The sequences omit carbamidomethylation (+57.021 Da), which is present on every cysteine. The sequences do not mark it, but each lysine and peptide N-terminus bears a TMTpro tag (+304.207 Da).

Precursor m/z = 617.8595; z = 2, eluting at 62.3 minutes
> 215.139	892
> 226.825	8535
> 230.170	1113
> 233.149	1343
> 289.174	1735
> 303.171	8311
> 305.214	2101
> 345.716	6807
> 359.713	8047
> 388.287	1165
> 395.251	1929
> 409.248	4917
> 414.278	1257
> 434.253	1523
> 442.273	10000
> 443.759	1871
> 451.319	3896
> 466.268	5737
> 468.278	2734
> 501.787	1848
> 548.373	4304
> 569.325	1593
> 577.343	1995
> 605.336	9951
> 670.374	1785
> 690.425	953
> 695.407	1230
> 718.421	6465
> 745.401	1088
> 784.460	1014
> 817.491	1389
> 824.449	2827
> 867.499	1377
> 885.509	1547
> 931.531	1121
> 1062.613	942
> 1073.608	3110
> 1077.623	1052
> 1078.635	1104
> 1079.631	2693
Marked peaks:
215.139	y2-H2O
233.149	y2
305.214	tag ion
409.248	b4++
414.278	a1
442.273	b1
466.268	b5++
501.787	b6++
577.343	a2
605.336	b2
690.425	a3
718.421	b3
817.491	b4
931.531	b5
Peptide: HYIVNATL
ID confidence: 0.99
PTMs: only the fixed ones; Theoretical neutral mass: 1233.7042 Da; Intensity explained: 41%

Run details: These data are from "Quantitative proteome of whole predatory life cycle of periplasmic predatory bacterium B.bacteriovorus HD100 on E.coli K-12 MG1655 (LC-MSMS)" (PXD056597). Organism of origin: Bdellovibrio bacteriovorus HD100. Conditions of this sample: strain: HD100 and K-12 MG1655; material: cell pellet; genotype: wild type; medium: Ca/HEPES buffer. Peptides were generated by digestion with trypsin. The instrument was Orbitrap Fusion Lumos.